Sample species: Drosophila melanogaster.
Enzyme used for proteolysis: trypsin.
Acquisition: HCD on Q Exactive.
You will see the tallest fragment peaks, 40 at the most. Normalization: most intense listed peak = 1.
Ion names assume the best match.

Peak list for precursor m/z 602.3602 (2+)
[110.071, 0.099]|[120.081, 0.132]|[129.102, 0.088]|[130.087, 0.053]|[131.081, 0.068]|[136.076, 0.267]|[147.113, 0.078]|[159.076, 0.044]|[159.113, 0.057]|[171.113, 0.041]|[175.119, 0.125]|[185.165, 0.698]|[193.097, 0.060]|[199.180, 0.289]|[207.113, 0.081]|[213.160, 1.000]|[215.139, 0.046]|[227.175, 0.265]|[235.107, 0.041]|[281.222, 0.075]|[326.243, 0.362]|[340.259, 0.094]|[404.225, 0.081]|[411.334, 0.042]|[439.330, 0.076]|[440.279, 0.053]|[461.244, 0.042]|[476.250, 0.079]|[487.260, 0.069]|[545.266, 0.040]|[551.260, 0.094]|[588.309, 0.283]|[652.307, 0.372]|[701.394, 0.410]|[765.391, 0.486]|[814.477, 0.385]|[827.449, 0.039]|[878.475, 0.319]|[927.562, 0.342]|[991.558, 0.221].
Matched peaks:
213.16  b2
185.17  a2
765.39  y6
701.39  y6-CH4SO
814.48  y7-CH4SO
652.31  y5
326.24  b3
927.56  y8-CH4SO
878.48  y7
199.18  internal LL-CO
588.31  y5-CH4SO
227.18  internal LL
991.56  y8
175.12  y1
551.26  y4
340.26  internal LLL
404.23  y3
439.33  b4
487.26  y4-CH4SO
215.14  internal LT
411.33  a4
Best match: VLLLLTM[Oxidation]TQR [high, 99%]
Precursor error: +0.1 ppm
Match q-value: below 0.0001
Measured neutral mass: 1202.706 Da
Order not shown by the fragments: V1-L2, T8-Q9